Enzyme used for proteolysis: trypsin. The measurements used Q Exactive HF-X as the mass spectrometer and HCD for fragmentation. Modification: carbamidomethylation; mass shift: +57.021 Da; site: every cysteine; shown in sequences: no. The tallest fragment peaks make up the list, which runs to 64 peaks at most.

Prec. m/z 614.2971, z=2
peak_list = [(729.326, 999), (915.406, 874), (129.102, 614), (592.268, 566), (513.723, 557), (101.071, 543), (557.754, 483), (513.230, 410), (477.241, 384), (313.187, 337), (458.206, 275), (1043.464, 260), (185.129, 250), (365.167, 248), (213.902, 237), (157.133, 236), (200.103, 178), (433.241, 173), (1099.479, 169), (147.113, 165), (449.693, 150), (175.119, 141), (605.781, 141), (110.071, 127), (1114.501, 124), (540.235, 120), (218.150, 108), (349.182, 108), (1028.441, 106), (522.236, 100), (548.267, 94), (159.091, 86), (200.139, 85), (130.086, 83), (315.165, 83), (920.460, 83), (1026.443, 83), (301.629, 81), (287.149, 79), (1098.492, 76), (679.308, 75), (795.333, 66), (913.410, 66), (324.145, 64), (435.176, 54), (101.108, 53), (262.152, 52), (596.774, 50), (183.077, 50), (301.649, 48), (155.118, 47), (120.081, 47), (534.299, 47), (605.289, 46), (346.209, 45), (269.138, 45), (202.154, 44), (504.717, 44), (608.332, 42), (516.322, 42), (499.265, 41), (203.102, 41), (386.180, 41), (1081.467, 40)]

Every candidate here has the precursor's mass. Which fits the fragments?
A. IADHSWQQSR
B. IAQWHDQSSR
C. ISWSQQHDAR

B
How many b and y ions does each candidate match? 7 for A, 16 for B and 3 for C.

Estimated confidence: firm
Assigned peaks: 101.071 -> Q immonium | 110.071 -> H immonium | 157.133 -> a2+ | 159.091 -> W immonium | 175.119 -> y1+ | 185.129 -> b2+ | 200.103 -> int AQ | 262.152 -> y2+ | 313.187 -> b3+ | 324.145 -> int WH | 349.182 -> y3+ | 365.167 -> y6++ | 386.180 -> int AQW | 449.693 -> y7-NH3++ | 458.206 -> y7++ | 477.241 -> y4+ | 499.265 -> b4+ | 513.230 -> y8-H2O++ | 513.723 -> y8-NH3++ | 522.236 -> y8++ | 557.754 -> y9++ | 592.268 -> y5+ | 605.289 -> prec-H2O++ | 605.781 -> prec-NH3++ | 729.326 -> y6+ | 915.406 -> y7+ | 1026.443 -> y8-NH3+ | 1043.464 -> y8+ | 1114.501 -> y9+